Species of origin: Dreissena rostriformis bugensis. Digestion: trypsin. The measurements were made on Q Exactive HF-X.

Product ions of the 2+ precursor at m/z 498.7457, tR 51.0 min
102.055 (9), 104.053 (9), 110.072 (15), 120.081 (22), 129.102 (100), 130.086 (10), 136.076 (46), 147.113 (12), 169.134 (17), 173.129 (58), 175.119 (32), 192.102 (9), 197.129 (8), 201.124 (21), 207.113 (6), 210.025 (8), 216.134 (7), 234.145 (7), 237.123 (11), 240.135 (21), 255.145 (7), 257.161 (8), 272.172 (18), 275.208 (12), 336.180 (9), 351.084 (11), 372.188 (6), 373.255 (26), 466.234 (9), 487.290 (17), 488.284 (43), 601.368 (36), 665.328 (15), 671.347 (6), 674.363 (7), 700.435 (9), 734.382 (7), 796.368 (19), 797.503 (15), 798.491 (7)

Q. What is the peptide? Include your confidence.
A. SLMAQTMSK (0.99)

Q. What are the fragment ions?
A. y1 (147.113), y2 (234.145), y4 (466.234), y6 (665.328), y7 (796.368), b2 (201.124), y1-H2O (129.102), y1-NH3 (130.086), y2-H2O (216.134), a2 (173.129), immonium M (104.053)